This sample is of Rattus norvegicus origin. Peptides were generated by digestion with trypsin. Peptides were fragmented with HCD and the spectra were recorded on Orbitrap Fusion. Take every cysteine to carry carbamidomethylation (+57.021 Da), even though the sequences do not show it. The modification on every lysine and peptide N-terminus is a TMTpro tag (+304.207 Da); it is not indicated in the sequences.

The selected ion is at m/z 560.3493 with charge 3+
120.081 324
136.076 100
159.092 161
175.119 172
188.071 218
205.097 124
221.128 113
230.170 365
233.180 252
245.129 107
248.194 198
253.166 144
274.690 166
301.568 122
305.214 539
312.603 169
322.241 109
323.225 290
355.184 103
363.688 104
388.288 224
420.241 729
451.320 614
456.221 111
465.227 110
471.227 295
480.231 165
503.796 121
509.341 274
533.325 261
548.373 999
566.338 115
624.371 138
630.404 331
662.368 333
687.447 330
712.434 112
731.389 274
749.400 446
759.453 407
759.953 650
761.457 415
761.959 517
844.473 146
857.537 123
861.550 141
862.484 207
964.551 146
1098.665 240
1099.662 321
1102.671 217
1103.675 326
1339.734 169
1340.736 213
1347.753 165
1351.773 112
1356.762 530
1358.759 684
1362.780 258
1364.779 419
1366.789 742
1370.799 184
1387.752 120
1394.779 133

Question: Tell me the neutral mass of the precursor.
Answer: 1678.026 Da = 3 × (m/z − 1.00728).

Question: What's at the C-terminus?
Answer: Lysine, K.

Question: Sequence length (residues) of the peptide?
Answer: Peptide length = 9 residues.

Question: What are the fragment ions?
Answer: 451.320 [y1] | 548.373 [y2] | 274.690 [y2^2] | 509.341 [y6^2] | 630.404 [y8^2] | 420.241 [b1] | 533.325 [b2] | 662.368 [b3] | 749.400 [b4] | 862.484 [b5] | 566.338 [b7^2] | 687.447 [y3-NH3] | 731.389 [b4-H2O] | 844.473 [b5-H2O] | 305.214 [whole tag]

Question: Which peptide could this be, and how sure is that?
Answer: {"DLESIIRPK": "99%"}

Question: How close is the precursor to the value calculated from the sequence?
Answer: We calculate m/z 560.3498, so the error is -0.8 ppm.

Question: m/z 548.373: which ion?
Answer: The peak at m/z 548.373 is the ion y2, which here means the last 2 residues (PK), charge 1+.

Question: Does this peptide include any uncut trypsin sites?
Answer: None present.

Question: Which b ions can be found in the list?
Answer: b1, b2, b3, b4, b5 and b7.